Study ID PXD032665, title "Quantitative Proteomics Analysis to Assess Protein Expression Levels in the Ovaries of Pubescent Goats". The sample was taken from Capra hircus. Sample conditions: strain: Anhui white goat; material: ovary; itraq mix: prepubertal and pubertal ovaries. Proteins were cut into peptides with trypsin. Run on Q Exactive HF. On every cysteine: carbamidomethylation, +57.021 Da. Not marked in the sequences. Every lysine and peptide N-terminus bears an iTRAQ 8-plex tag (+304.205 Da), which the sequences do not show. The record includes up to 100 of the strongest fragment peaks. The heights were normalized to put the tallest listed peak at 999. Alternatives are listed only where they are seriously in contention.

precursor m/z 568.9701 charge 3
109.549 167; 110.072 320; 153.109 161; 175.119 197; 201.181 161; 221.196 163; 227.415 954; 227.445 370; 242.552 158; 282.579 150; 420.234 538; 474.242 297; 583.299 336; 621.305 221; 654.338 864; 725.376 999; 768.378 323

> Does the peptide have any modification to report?
No.

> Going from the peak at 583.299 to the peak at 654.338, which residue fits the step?
The distance between the peaks is 71.039, which fits the residue mass of alanine (A), 71.037.

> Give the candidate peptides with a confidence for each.
DYAAIVFFANNR, probability 0.99

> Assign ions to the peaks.
y1 (175.119), y4 (474.242), y5 (621.305), y6 (768.378), b1 (420.234), b2 (583.299), b3 (654.338), b4 (725.376)